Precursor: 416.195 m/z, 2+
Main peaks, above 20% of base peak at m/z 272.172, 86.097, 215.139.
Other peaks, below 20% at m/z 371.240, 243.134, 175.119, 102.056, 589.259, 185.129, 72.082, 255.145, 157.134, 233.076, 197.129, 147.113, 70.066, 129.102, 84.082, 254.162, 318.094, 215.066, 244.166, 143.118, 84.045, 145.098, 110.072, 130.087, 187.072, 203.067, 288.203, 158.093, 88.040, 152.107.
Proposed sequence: EIDSDPR - very low; else LESDDPR - very low
Observed mass: 830.375 Da
Assigned peaks (first sequence):
70.066  immonium P
84.045  immonium E-18
86.097  immonium L/I
88.040  immonium D
102.056  a1
158.093  y1-17
175.119  y1
203.067  internal DS
215.139  a2
243.134  b2
254.162  y2-18
255.145  y2-17
272.172  y2
318.094  internal DSD
589.259  y5

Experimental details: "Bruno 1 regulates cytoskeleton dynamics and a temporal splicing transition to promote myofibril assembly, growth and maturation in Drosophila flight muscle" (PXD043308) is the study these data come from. Material from Drosophila melanogaster was analysed. Experimental condition: material: flight muscle. Proteolytic enzyme: trypsin. Acquisition details: instrument Q Exactive HF, fragmentation HCD.